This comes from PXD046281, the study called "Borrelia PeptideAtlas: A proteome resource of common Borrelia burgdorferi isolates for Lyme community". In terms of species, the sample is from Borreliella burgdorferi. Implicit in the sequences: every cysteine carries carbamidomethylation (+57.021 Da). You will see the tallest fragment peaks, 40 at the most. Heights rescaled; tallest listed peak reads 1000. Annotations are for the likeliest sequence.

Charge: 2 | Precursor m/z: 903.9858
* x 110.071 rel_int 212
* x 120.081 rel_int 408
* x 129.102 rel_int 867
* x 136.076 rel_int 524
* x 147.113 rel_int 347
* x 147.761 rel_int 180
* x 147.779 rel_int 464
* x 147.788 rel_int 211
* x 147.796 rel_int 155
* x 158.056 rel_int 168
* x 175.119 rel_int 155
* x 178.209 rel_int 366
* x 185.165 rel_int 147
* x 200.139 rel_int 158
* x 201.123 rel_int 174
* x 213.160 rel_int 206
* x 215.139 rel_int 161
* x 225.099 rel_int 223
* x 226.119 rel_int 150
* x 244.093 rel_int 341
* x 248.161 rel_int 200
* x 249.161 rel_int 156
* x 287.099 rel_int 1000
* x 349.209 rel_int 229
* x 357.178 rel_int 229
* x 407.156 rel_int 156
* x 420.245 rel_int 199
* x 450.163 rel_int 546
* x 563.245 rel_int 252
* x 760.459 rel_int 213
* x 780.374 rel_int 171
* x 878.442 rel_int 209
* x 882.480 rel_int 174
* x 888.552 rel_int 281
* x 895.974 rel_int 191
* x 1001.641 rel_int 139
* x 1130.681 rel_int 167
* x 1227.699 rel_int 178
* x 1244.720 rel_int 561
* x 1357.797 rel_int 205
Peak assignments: y1 +K = 147.11, y2 +T = 248.16, y3 +T = 349.21, y4 +A = 420.25, y7 +NLI = 760.46, y8 +K = 888.55, y9 +I = 1001.64, y10 +E = 1130.68, y11 +N = 1244.72, y12 +I = 1357.80, y1-H2O = 129.10, y11-NH3 = 1227.70, int. INE = 357.18, immonium Y = 136.08
Assignment: (+42.01)-N(+0.98)EYINEIKNLIATTK
Probability correct: 0.90
Modified residues: acetylation on the N-terminus and deamidation on N1 | Formula: C80H131N19O28 | Theoretical neutral mass: 1805.9411 Da | Error: +8.8 ppm | Explained intensity: 39% | Precursor neutral mass: 1805.957 Da